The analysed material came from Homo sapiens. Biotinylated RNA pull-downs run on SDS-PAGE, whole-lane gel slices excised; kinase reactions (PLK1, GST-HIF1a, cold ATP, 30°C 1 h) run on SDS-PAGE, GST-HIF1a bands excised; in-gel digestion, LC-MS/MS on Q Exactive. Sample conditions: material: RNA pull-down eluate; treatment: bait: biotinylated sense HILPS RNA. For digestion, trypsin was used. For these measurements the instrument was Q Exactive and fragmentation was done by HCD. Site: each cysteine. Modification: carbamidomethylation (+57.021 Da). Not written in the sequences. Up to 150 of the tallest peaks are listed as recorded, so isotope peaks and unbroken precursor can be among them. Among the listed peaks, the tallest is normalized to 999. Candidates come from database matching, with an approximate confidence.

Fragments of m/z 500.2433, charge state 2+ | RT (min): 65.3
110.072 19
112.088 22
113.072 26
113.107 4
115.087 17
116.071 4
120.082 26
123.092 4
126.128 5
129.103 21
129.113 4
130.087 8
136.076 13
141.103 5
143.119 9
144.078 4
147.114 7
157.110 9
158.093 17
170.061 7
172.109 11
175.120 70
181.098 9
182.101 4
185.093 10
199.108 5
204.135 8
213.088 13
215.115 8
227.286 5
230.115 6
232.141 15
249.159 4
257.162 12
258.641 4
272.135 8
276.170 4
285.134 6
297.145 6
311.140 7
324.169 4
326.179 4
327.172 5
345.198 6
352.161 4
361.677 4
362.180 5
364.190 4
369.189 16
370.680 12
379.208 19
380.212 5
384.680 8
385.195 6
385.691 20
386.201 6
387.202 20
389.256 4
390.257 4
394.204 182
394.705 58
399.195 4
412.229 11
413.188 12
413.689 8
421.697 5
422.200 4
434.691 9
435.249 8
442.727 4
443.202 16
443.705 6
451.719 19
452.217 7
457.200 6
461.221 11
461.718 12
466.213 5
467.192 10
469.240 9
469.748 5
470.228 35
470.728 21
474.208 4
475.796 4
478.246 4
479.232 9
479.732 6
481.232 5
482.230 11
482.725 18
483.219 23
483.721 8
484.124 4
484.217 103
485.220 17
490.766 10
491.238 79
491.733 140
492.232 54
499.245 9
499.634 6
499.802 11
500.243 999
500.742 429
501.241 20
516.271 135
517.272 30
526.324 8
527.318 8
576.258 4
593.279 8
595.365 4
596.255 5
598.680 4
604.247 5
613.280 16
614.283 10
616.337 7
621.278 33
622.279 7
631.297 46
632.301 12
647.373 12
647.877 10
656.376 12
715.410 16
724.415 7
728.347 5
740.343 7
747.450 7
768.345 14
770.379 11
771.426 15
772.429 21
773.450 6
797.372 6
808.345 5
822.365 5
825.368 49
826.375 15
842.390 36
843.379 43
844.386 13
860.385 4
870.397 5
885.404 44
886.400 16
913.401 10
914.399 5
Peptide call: PDRDHFGR (99%)
Modified residues: none | Elemental formula: C42H62N16O13 | Monoisotopic mass: 998.4682 Da | Matched intensity: 77% | From protein: Methylcrotonoyl-CoA carboxylase beta chain, mitochondrial (MCCC2, Q9HCC0) | Location: 186-193 | Taxon: Homo sapiens | Observed mass: 998.472 Da
Fragment matches: 110.072 -> imm. H; 112.088 -> imm. R-NH3; 120.082 -> imm. F; 129.113 -> imm. R; 157.110 -> y1-H2O; 158.093 -> y1-NH3; 175.120 -> y1; 185.093 -> a2; 213.088 -> b2; 215.115 -> y2-NH3; 232.141 -> y2; 258.641 -> y4++; 272.135 -> DR internal; 285.134 -> HF internal; 311.140 -> b5++; 352.161 -> b3-NH3; 362.180 -> y3-NH3; 369.189 -> b3; 379.208 -> y3; 380.212 -> y3 13C; 384.680 -> b6++; 385.195 -> y6-H2O++; 385.691 -> y6-NH3++; 394.204 -> y6++; 394.705 -> y6++ 13C; 413.188 -> b7++; 413.689 -> b7++ 13C; 443.202 -> y7-NH3++; 443.705 -> y7-NH3++ 13C; 451.719 -> y7++; 452.217 -> y7++ 13C; 467.192 -> b4-NH3; 484.217 -> b4; 485.220 -> b4 13C; 491.238 -> precursor-H2O++; 491.733 -> precursor-NH3++; 492.232 -> precursor-NH3++ 13C; 500.243 -> precursor++; 500.742 -> precursor++ 13C; 501.241 -> precursor++ 13C2; 516.271 -> y4; 517.272 -> y4 13C; 593.279 -> a5; 604.247 -> b5-NH3; 621.278 -> b5; 622.279 -> b5 13C; 631.297 -> y5; 632.301 -> y5 13C; 768.345 -> b6; 770.379 -> y6-NH3; 797.372 -> a7; 808.345 -> b7-NH3; 825.368 -> b7; 826.375 -> b7 13C; 885.404 -> y7-NH3; 886.400 -> y7-NH3 13C